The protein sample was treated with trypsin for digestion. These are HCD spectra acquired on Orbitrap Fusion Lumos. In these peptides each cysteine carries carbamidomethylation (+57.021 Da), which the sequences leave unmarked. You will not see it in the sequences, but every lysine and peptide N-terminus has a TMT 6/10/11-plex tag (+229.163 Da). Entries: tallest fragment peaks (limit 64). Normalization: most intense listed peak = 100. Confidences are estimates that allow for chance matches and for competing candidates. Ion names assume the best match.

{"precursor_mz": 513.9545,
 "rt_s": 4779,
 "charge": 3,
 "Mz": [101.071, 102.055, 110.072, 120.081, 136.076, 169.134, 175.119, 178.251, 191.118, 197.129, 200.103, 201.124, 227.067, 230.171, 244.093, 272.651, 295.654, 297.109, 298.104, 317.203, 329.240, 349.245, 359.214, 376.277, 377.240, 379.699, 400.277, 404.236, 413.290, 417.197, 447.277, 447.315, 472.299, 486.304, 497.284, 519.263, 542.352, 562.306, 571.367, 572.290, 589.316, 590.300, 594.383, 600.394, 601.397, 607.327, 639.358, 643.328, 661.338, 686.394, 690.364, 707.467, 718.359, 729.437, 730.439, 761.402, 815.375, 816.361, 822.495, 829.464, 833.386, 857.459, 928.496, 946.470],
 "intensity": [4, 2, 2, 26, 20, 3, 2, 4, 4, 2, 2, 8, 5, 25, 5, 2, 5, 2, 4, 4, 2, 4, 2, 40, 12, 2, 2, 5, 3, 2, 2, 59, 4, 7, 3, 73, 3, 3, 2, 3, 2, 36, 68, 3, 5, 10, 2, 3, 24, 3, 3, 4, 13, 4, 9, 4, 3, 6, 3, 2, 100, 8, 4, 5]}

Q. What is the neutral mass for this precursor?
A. 1538.842 Da, found by subtracting 1.00728 from the m/z and multiplying the difference by 3.

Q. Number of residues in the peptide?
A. It contains 10 residues.

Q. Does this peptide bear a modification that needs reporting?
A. No, none to report.

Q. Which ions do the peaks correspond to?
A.
101.071,immonium Q
120.081,immonium F
200.103,internal AQ
230.171,tag ion
244.093,internal QD
317.203,b1
376.277,y1
404.236,b2
447.315,y2
519.263,b3
562.306,a4
572.290,b4-H2O
590.300,b4
594.383,y3
690.364,a5
707.467,y4
718.359,b5
815.375,b6-H2O
816.361,b6-NH3
822.495,y5
833.386,b6
946.470,b7

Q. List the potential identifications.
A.
1) SSDAQDIFAK - 0.99

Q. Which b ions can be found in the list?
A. b1, b2, b3, b4, b5, b6 and b7.

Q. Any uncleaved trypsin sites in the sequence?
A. No.

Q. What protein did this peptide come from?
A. Molybdenum ABC transporter, periplasmic molybdate-binding protein (Dhaf_4560, B8FWR3), residues 261 to 270.

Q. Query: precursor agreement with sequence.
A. m/z calculated: 513.9521. Resulting error: +4.6 ppm.